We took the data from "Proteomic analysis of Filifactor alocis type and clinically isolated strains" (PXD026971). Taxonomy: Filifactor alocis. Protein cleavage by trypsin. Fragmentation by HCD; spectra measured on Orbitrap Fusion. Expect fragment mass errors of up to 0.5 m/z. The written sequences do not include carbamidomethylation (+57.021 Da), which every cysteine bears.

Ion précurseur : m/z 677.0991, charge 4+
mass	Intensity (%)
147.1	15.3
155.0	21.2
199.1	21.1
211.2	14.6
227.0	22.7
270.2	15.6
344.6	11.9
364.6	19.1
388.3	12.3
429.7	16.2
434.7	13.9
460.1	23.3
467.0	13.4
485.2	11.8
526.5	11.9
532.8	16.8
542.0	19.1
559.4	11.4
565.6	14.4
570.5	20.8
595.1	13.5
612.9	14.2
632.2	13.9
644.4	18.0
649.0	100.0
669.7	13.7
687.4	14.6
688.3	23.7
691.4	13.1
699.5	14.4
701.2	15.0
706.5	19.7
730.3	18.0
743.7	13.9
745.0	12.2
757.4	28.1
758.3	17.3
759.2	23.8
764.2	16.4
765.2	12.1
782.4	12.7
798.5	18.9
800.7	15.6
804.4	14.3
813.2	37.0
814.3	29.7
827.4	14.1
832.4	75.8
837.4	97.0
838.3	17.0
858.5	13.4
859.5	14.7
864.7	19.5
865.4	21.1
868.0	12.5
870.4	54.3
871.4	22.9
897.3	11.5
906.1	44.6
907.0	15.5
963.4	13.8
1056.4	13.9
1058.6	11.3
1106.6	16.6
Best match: LPGYSTYLHPIDQNHVLGFGYSVK
Match confidence: 99%
Modified residues: none
Calculated monoisotopic mass: 2704.3649 Da
Intensity explained: 34%
Bonds covered: 11 of 23
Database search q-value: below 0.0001
Source protein: Beta propeller domain protein (HMPREF0389_01149, D6GSR2)
Taxon: Filifactor alocis
Ion assignments: 837.4 = y15²⁺; 832.4 = y22³⁺; 870.4 = y8; 906.1 = y16²⁺; 757.4 = y7; 871.4 = y8 isotope; 730.3 = y19³⁺; 758.3 = y7 isotope; 1106.6 = y10; 800.7 = b14²⁺; 147.1 = y1; 211.2 = b2; 743.7 = b13²⁺; 782.4 = b7; 526.5 = y14³⁺